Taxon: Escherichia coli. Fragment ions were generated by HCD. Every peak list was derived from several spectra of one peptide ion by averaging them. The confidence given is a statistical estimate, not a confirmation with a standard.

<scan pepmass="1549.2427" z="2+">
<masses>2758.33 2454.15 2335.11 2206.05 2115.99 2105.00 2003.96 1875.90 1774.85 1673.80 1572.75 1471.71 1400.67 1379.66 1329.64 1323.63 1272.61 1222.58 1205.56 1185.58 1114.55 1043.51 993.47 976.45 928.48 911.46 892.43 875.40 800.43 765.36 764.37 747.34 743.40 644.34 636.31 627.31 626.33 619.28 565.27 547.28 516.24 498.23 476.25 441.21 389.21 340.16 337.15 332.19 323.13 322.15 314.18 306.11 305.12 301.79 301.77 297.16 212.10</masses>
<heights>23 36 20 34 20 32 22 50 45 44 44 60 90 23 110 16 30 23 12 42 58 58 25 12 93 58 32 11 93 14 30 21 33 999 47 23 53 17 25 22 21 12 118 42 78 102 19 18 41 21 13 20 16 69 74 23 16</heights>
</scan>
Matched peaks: y3 +QGK at 332.19; y4 +G at 389.21; y5 +S at 476.25; y6 +A at 547.28; y7 +P at 644.34; y8 +V at 743.40; y9 +G at 800.43; y10 +Q at 928.48; y11 +D at 1043.51; y12 +A at 1114.55; y13 +A at 1185.58; y14 +S at 1272.61; y15 +G at 1329.64; y16 +A at 1400.67; y17 +A at 1471.71; y18 +T at 1572.75; y19 +T at 1673.80; y20 +T at 1774.85; y21 +T at 1875.90; y22 +Q at 2003.96; y23 +T at 2105.00; y24 +T at 2206.05; y29 at 2758.33; y29++ at 1379.66; b2 +NP at 212.10; b3 +Q at 340.16; b5 +PQ at 565.27; b6 +A at 636.31; b7 +Q at 764.37; b8 +Q at 892.43; b9 +T at 993.47; b11 +TQ at 1222.58; b12 +T at 1323.63; b25 at 2454.15; y3-H2O at 314.18; y7-H2O at 626.33; y7-NH3 at 627.31; y10-NH3 at 911.46; b3-H2O at 322.15; b3-NH3 at 323.13; b6-NH3 at 619.28; b7-NH3 at 747.34; b8-NH3 at 875.40; b9-NH3 at 976.45; b11-NH3 at 1205.56; int(PQA) at 297.16; int(PASGQ) at 441.21; int(PASGQG) at 498.23; b7 M+1 at 765.36
Match: NPQPQAQQTTQTTTTAAGSAADQGVPASGQGK
Estimated confidence: confident, 99%
Mods: none; Calculated mass: 3096.4708 Da; Intensity explained: 92%; Backbone bonds with an ion: 27 of 31; Protein's organism: Escherichia coli; Stretches of unproven order: N1-P2, P4-Q5, Q30-K32